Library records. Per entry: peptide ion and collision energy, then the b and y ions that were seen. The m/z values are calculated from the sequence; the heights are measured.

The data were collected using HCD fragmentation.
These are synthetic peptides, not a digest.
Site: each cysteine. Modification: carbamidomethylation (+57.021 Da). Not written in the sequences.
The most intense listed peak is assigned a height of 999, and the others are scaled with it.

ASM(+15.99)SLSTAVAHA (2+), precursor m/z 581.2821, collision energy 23
{656.336, 999} "y7"
{502.247, 539} "y10++"
{856.452, 450} "y9"
{506.228, 240} "b5"
{545.763, 220} "y11++"
{569.304, 220} "y6"
{769.420, 220} "y8"
{306.112, 150} "b3"
{536.758, 150} "b11++"
{468.257, 140} "y5"
{298.151, 130} "y3"
{393.144, 130} "b4"
{397.219, 130} "y4"
{227.114, 100} "y2"
{159.076, 90} "b2"
{593.260, 50} "b6"
{1003.488, 50} "y10"
{765.345, 30} "b8"

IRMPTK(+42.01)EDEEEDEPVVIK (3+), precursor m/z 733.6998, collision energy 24
{799.456, 999} "y7"
{928.499, 819} "y8"
{636.300, 659} "b10++"
{555.386, 649} "y5"
{1057.541, 649} "y9"
{507.258, 519} "b8++"
{571.779, 519} "b9++"
{898.482, 519} "b7"
{769.439, 490} "b6"
{1142.551, 460} "b9"
{260.197, 380} "y2"
{1013.508, 370} "b8"
{684.429, 290} "y6"
{700.822, 270} "b11++"
{449.744, 240} "b7++"
{1301.611, 240} "y11"
{147.113, 230} "y1"
{758.335, 230} "b12++"
{270.192, 220} "b2"
{822.857, 220} "b13++"
{359.265, 210} "y3"
{599.333, 210} "b5"
{1271.594, 200} "b10"
{920.917, 180} "b15++"
{1186.584, 180} "y10"
{401.233, 170} "b3"
{970.451, 160} "b16++"
{385.223, 130} "b6++"
{871.383, 130} "b14++"
{1430.653, 130} "y12"
{899.933, 120} "y15++"
{965.453, 120} "y16++"
{1644.706, 50} "b13"
{529.274, 40} "y9++"
{1026.993, 40} "b17++"

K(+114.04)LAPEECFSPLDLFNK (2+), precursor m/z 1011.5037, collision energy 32
{427.266, 999} "b3"
{1595.741, 589} "y13"
{846.472, 509} "y7"
{933.504, 280} "y8"
{1666.778, 220} "y14"
{356.229, 190} "b2"
{261.156, 180} "y2"
{408.224, 170} "y3"
{798.374, 170} "y13++"
{1240.603, 170} "y10"
{521.308, 160} "y4"
{636.335, 100} "y5"
{1369.646, 100} "y11"
{1080.572, 80} "y9"
{1176.535, 80} "b9"
{833.893, 70} "y14++"
{1089.503, 60} "b8"
{147.113, 50} "y1"
{1498.688, 50} "y12"
{653.362, 40} "b5"
{782.404, 40} "b6"
{942.435, 40} "b7"
{1779.862, 30} "y15"

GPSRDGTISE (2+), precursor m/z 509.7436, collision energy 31
{235.092, 999} "y2"
{784.395, 599} "b8"
{148.060, 360} "y1"
{671.311, 240} "b7"
{871.427, 140} "b9"
{436.217, 90} "b9++"
{864.406, 50} "y8"
{392.701, 40} "b8++"
{398.215, 40} "b4"
{348.177, 30} "y3"
{513.242, 30} "b5"
{570.263, 30} "b6"
{155.081, 20} "b2"
{336.159, 20} "b7++"
{481.233, 20} "y9++"

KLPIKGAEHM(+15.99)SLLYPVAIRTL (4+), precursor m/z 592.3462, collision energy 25
{799.442, 999} "b14++"
{385.250, 959} "y7++"
{717.911, 789} "b13++"
{573.372, 629} "y5"
{769.493, 539} "y7"
{672.440, 190} "y6"
{661.368, 180} "b12++"
{533.297, 150} "b14+++"
{502.335, 140} "y4"
{466.782, 130} "y8++"
{478.943, 120} "b13+++"
{565.648, 120} "b15+++"
{441.248, 70} "b12+++"
{389.251, 40} "y3"
{242.186, 30} "b2"
{897.503, 30} "b16++"
{932.556, 30} "y8"
{132.102, 20} "y1"
{287.190, 20} "y5++"
{403.553, 20} "b11+++"
{598.671, 20} "b16+++"
{604.826, 20} "b11++"
{709.066, 20} "y19+++"
{933.021, 20} "b17++"

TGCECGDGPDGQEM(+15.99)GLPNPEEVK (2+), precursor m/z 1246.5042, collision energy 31
{812.415, 999} "y7"
{601.319, 569} "y5"
{982.520, 150} "y9"
{780.229, 110} "b7"
{448.150, 90} "b4"
{1443.678, 80} "y13"
{246.181, 70} "y2"
{319.107, 70} "b3"
{715.362, 70} "y6"
{1129.556, 70} "y10"
{1712.780, 70} "y16"
{375.224, 60} "y3"
{1258.598, 60} "y11"
{608.180, 50} "b5"
{925.499, 50} "y8"
{1049.330, 50} "b10"
{837.250, 40} "b8"
{1234.410, 40} "b12"
{1363.453, 40} "b13"
{1680.594, 40} "b16"
{147.113, 30} "y1"
{1106.351, 30} "b11"
{504.266, 20} "y4"
{665.202, 20} "b6"
{1386.657, 20} "y12"
{1510.488, 20} "b14"
{1558.705, 20} "y14"
{1884.828, 20} "y18"

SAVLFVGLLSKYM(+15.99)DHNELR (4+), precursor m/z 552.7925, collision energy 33
{796.398, 999} "y13++"
{845.933, 450} "y14++"
{159.076, 420} "b2"
{654.804, 380} "y10++"
{711.346, 380} "y11++"
{258.145, 300} "b3"
{668.347, 260} "y5"
{531.268, 200} "y13+++"
{564.291, 180} "y14+++"
{919.467, 180} "y15++"
{288.203, 170} "y2"
{1093.473, 140} "y8"
{613.314, 120} "y15+++"
{611.288, 110} "y9++"
{175.119, 100} "y1"
{417.246, 100} "y3"
{783.374, 90} "y6"
{371.229, 80} "b4"
{767.888, 80} "y12++"
{547.240, 70} "y8++"
{930.410, 70} "y7"
{651.008, 60} "y16+++"
{1308.600, 60} "y10"
{474.566, 40} "y11+++"
{1221.568, 40} "y9"
{512.261, 30} "y12+++"
{334.677, 20} "y5++"
{684.031, 10} "y17+++"

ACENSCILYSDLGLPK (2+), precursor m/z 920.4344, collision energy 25
{244.166, 999} "y2"
{1005.562, 819} "y9"
{892.477, 799} "y8"
{729.414, 589} "y7"
{232.075, 380} "b2"
{1118.646, 300} "y10"
{1278.676, 280} "y11"
{1365.708, 220} "y12"
{414.271, 210} "y4"
{1479.751, 200} "y13"
{361.118, 190} "b3"
{562.193, 190} "b5"
{527.355, 160} "y5"
{835.307, 160} "b7"
{1608.794, 150} "y14"
{642.382, 140} "y6"
{475.161, 130} "b4"
{948.391, 130} "b8"
{1596.703, 110} "b14"
{357.250, 90} "y3"
{722.223, 90} "b6"
{1111.455, 80} "b9"
{804.901, 60} "y14++"
{884.916, 50} "y15++"
{1483.619, 40} "b13"
{147.113, 30} "y1"
{1313.514, 30} "b11"
{1426.598, 30} "b12"
{1198.487, 20} "b10"

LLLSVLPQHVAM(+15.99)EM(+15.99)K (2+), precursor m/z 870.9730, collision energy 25
{1102.502, 999} "y9"
{526.360, 320} "b5"
{1215.586, 270} "y10"
{757.889, 250} "y13++"
{701.347, 210} "y12++"
{639.444, 170} "b6"
{227.175, 160} "b2"
{608.297, 100} "y10++"
{340.259, 80} "b3"
{551.755, 80} "y9++"
{641.263, 80} "y5"
{1401.687, 80} "y12"
{427.292, 70} "b4"
{294.148, 60} "y2"
{877.391, 60} "y7"
{1100.683, 60} "b10"
{1314.654, 60} "y11"
{657.831, 40} "y11++"
{740.332, 40} "y6"
{1171.720, 40} "b11"
{423.191, 30} "y3"
{570.226, 30} "y4"
{814.431, 30} "y14++"
{1001.614, 30} "b9"
{1447.798, 30} "b13"
{1514.771, 30} "y13"
{147.113, 20} "y1"
{1005.449, 20} "y8"
{1318.755, 20} "b12"
{724.403, 10} "b13++"
{797.920, 10} "b14++"
{864.555, 10} "b8"
{1594.833, 10} "b14"

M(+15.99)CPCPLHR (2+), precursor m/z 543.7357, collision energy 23
{779.398, 999} "y6"
{308.073, 579} "b2"
{390.203, 180} "y6++"
{175.119, 140} "y1"
{522.315, 140} "y4"
{312.178, 70} "y2"
{565.157, 70} "b4"
{912.352, 50} "b7"
{470.218, 40} "y7++"
{682.345, 30} "y5"
{775.294, 30} "b6"
{939.429, 30} "y7"

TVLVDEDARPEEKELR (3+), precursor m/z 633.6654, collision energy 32
{849.936, 999} "y14++"
{793.394, 450} "y13++"
{743.860, 430} "y12++"
{201.123, 270} "b2"
{564.312, 240} "y9++"
{686.347, 140} "y11++"
{288.203, 90} "y2"
{314.207, 90} "b3"
{621.826, 40} "y10++"
{900.479, 40} "y7"
{175.119, 30} "y1"
{545.341, 20} "y4"
{899.471, 20} "y15++"
{674.383, 10} "y5"
{677.828, 10} "b12++"